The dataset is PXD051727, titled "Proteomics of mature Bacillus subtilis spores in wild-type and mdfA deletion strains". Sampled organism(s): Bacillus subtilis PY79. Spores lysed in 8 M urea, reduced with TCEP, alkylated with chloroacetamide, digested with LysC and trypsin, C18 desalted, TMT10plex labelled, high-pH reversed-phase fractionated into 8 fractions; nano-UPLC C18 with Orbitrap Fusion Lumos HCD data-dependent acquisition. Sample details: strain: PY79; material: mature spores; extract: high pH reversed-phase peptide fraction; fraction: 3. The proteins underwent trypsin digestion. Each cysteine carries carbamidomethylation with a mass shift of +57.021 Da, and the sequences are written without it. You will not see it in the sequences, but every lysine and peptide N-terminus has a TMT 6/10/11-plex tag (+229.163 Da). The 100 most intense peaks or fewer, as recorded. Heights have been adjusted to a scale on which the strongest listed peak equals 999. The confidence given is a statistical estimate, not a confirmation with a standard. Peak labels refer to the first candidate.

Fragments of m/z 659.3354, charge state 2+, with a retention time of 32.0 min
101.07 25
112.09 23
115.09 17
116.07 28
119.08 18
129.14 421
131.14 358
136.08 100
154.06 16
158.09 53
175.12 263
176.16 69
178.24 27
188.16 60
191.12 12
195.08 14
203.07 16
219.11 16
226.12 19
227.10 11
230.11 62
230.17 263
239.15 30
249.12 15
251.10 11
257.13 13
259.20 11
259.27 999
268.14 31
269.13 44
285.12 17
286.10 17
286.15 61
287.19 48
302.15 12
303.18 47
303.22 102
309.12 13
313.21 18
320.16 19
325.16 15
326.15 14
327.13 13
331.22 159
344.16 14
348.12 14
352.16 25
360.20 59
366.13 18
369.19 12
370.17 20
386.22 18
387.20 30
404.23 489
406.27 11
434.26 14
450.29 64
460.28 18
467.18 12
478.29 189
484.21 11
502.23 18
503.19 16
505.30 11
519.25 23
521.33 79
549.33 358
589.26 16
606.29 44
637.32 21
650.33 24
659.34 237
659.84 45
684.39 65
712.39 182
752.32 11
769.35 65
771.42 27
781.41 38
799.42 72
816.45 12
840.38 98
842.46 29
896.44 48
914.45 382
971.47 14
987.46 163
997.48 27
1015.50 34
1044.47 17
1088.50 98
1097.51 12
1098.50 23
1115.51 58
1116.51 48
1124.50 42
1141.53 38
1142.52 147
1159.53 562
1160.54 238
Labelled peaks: 404.23: y3 | 129.14: reporter ion | 914.45: b6 | 131.14: reporter ion | 549.33: b3 | 230.17: cleaved tag | 175.12: y1 | 659.34: precursor++ | 478.29: b2 | 712.39: b4 | 987.46: y8 | 331.22: b1 | 303.22: a1 | 136.08: immonium Y | 840.38: y7 | 521.33: a3 | 799.42: b5 | 684.39: a4 | 769.35: y6 | 450.29: a2 | 230.11: internal-TQ | 286.15: y2-NH3 | 158.09: y1-NH3 | 896.44: b6-H2O | 303.18: y2 | 659.84: precursor++ isotope | 606.29: y5 | 781.41: b5-H2O | 1015.50: b7 | 387.20: y3-NH3 | 997.48: b7-H2O | 771.42: a5 | 101.07: immonium Q | 650.33: precursor-H2O++ | 112.09: immonium R-NH3 | 519.25: y4 | 502.23: y4-NH3 | 460.28: b2-H2O | 366.13: internal-YSD | 386.22: y3-H2O | 219.11: internal-FA | 203.07: internal-SD | 589.26: y5-NH3 | 348.12: internal-YSD-H2O | 467.18: internal-YSDT | 191.12: internal-FA-CO | 251.10: internal-YS | 752.32: y6-NH3
Putative IDs:
#1 TFAYSDTQR (secure, 99%)
Mods: only the fixed ones; Precursor error: -0.1 ppm; Bonds covered: 8 of 8; Precursor neutral mass: 1316.656 Da; Stretches of unproven order: none